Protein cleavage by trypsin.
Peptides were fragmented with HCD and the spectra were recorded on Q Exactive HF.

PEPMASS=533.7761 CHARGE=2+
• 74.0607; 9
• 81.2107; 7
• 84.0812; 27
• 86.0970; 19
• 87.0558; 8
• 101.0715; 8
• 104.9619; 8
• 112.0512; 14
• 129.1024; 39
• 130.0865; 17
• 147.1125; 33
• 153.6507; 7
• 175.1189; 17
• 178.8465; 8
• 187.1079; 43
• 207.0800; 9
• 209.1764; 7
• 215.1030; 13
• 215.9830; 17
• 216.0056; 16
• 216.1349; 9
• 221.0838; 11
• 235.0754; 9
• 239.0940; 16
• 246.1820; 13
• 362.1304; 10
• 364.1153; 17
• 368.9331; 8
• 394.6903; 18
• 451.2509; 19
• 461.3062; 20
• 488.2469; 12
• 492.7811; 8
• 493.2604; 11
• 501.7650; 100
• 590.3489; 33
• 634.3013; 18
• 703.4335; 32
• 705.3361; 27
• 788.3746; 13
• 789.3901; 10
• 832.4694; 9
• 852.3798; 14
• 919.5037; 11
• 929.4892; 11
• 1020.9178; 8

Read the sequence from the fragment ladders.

The precursor sits at m/z 533.7761 with charge 2+, so the neutral mass is 1065.538 Da.

Take water plus a proton (19.018) as the start and read the y series from the C-terminus:
y1 147.1125: +128.0947 = K
y2 246.1820: +99.0695 = V
y4 461.3062: +215.1242 = a gap, perhaps K + S
y5 590.3489: +129.0427 = E
y6 703.4335: +113.0846 = L/I
y7 832.4694: +129.0359 = E
y8 919.5037: +87.0343 = S
Whole peptide (MH+) minus the last y ion: 147.04 = M(+15.99)

b series | from N-terminus | start H+ (1.007):
b2 235.0754: +234.0681 = a gap, perhaps M(+15.99) + S
b3 364.1153: +129.0399 = E

These steps get as far as M(ox)SELE[215.1242 Da]VK, leaving the gaps open. Leu and Ile weigh the same, so both are written L.

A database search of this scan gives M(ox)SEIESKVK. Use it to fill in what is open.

215.1242 Da is SK, whose residues add up to 215.127.
Its calculated mass is 1065.538 Da, and the precursor gives 1065.538.

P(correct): 0.99
Identified fragments:
| m/z | ion |
|---|---|
| 84.0812 | imm(K-NH3) |
| 86.0970 | imm(L/I) |
| 129.1024 | y1-H2O |
| 130.0865 | y1-NH3 |
| 147.1125 | y1 |
| 207.0800 | a2 |
| 235.0754 | b2 |
| 246.1820 | y2 |
| 364.1153 | b3 |
| 451.2509 | y8-H2O++ |
| 461.3062 | y4 |
| 590.3489 | y5 |
| 703.4335 | y6 |
| 832.4694 | y7 |
| 919.5037 | y8 |